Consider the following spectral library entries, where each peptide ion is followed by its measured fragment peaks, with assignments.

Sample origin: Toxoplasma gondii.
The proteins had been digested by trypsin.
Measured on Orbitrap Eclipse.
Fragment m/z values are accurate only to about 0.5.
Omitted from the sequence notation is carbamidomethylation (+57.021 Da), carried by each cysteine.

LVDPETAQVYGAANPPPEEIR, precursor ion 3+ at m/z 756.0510
(136.04 16) <Imm-Y>,
(147.10 6),
(175.11 6) <y1>,
(185.12 24),
(186.11 8),
(213.19 11) <b2>,
(272.20 7),
(279.17 11),
(288.27 7) <y2>,
(292.19 6),
(328.18 10) <b3 or b6^2>,
(370.81 22) <y6^2>,
(419.42 51) <y7^2>,
(420.41 8),
(443.29 6),
(444.12 6),
(459.48 11),
(477.26 8),
(478.32 7),
(484.20 7),
(501.28 7),
(527.28 7),
(528.41 6),
(558.75 9) <b10^2>,
(587.42 8) <b11^2>,
(596.43 12),
(626.38 8) <y5-NH3>,
(642.34 6),
(643.44 22) <y5>,
(644.49 8) <y5 isotope>,
(654.00 7),
(695.35 7),
(709.21 8),
(714.28 6),
(723.64 9),
(740.51 42) <y6>,
(741.54 23) <y6 isotope>,
(742.59 11),
(746.57 11),
(751.62 6),
(758.88 9),
(766.47 13),
(767.34 6),
(837.56 100) <y7>,
(838.55 47) <y7 isotope>,
(839.56 10),
(854.57 18) <b8>,
(855.71 6) <b8 isotope>,
(859.52 7),
(888.90 7),
(913.58 26),
(951.64 19) <y8>,
(952.62 12) <y8 isotope>,
(953.57 18) <b9>,
(954.61 9) <b9 isotope>,
(962.60 6),
(1012.68 8),
(1022.60 6) <y9>,
(1023.54 6),
(1041.57 6),
(1044.25 27),
(1045.20 10),
(1069.73 19),
(1150.74 6) <y11>
ID confidence: 99%

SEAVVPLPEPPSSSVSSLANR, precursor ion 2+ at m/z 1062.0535
(143.12 4),
(171.15 5),
(175.08 4) <y1>,
(183.11 7),
(199.12 5) <b2-H2O>,
(211.15 7),
(217.05 12) <b2>,
(227.15 12),
(270.24 5) <b3-H2O>,
(288.15 51) <b3>,
(289.13 6),
(298.16 3),
(341.17 3),
(342.18 4) <y3-H2O>,
(359.23 20) <a4>,
(360.21 4),
(369.24 7) <b4-H2O>,
(387.18 63) <b4>,
(388.23 6) <b4 isotope>,
(409.26 3),
(427.24 3),
(437.30 10),
(438.30 3),
(441.25 4),
(442.29 3),
(455.26 3) <y4-H2O>,
(458.30 9) <a5>,
(468.30 5) <b5-H2O>,
(484.28 4),
(486.26 13) <b5>,
(552.90 5) <y11^2>,
(560.32 3) <y5>,
(583.33 4) <b6>,
(592.54 3),
(597.38 6),
(601.53 100) <y12^2>,
(602.65 4),
(647.47 4) <y6>,
(696.42 3) <b7>,
(705.61 4),
(714.59 25) <y14^2>,
(771.08 7) <y15^2>,
(819.67 15) <y16^2>,
(868.88 6),
(869.62 5),
(1007.65 3) <y10>,
(1041.04 4),
(1044.61 3),
(1104.76 8) <y11>,
(1183.66 3) <y12-H2O>,
(1184.79 5),
(1201.71 70) <y12>,
(1202.77 26) <y12 isotope>,
(1330.86 3) <y13>,
(1410.84 4) <y14-NH3>,
(1427.82 61) <y14>,
(1428.84 27) <y14 isotope>,
(1429.69 3),
(1540.99 4) <y15>,
(1541.94 4) <y15 isotope>,
(1620.99 4) <y16-NH3>,
(1638.00 91) <y16>,
(1638.99 51) <y16 isotope>,
(1737.01 4) <y17>
ID confidence: 99%

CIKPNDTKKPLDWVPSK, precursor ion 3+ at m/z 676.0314
(129.11 87) <y1-H2O>,
(130.05 11),
(147.10 21) <y1>,
(183.15 10),
(187.25 10),
(230.12 12),
(234.18 14) <y2>,
(246.17 80) <a2>,
(248.11 10),
(274.14 26) <b2>,
(316.03 14),
(326.14 11),
(331.24 100) <y3>,
(469.24 10),
(471.54 16) <y8^2>,
(473.32 15),
(512.25 13),
(534.40 12) <b9-H2O^2>,
(543.39 20) <b9^2>,
(556.32 22),
(561.06 13),
(583.32 12),
(585.39 16) <a5 or y15^3>,
(605.25 12),
(611.37 27),
(612.45 11),
(616.42 12) <y5>,
(623.37 14),
(624.52 10),
(640.33 10),
(643.85 12),
(649.18 15),
(650.14 10),
(656.41 12),
(658.34 21),
(659.58 16),
(666.41 11),
(667.58 13),
(670.49 16),
(682.61 15),
(684.44 25),
(699.24 16),
(706.11 13) <b12^2>,
(712.18 13),
(724.39 11),
(728.44 12) <b6>,
(796.59 10),
(812.70 39) <y14^2>,
(813.61 35),
(829.60 13),
(830.62 11),
(831.62 11),
(834.70 10),
(839.80 12),
(848.84 32) <b14^2>,
(849.61 10),
(877.29 13) <y15^2>,
(878.11 12),
(941.59 53) <y8>,
(942.63 39) <y8 isotope>,
(957.59 11) <b8>,
(1085.69 11) <b9>,
(1294.87 17),
(1295.80 13)
ID confidence: 99%